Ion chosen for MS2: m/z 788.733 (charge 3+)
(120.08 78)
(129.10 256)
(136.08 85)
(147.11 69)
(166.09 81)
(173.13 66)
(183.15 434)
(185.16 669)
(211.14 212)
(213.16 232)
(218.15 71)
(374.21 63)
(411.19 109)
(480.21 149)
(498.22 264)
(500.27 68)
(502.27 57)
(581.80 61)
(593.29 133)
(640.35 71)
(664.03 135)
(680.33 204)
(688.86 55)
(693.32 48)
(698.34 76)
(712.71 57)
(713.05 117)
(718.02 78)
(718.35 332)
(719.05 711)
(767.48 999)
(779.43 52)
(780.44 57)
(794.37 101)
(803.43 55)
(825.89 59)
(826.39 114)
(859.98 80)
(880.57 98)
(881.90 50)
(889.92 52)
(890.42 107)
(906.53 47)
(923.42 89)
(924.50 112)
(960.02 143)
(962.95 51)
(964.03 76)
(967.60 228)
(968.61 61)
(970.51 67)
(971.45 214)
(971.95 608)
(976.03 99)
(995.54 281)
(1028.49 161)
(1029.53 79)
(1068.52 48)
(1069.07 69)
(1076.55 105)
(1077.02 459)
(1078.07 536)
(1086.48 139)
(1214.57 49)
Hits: {"VLPIYQSTTFKYETSEQMAK": "99%"}
Share of listed intensity explained: 24%; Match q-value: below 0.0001; Protein: O-acetylhomoserine/O-acetylserine sulfhydrylase (Amuc_0790, B2UQ89); Order taken from the database: V1-L2, P3-I4, S7-F10, S15-M18
Fragment annotation:
mz,ion
185.16,a2
129.10,y1-H2O
213.16,b2
971.45,y16(2+)
1086.48,y9
826.39,y14(2+) M+1
890.42,y15(2+) M+1
794.37,y7
923.42,y8
136.08,Y immonium
718.02,y18(3+)
120.08,F immonium
218.15,y2
147.11,y1
825.89,y14(2+)
889.92,y15(2+)
1214.57,y10
693.32,y6

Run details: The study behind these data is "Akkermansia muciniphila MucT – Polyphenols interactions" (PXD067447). Sample: Akkermansia muciniphila ATCC BAA-835. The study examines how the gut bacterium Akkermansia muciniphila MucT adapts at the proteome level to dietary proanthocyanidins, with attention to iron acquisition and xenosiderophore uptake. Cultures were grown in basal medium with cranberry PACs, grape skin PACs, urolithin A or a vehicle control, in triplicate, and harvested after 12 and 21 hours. Recorded for this sample: strain: MucT (ATCC BAA-835); material: cells; medium: basal medium; treatment: vehicle control; time: 21 h. The protein sample was treated with trypsin for digestion. Setup: Orbitrap Exploris 480, HCD.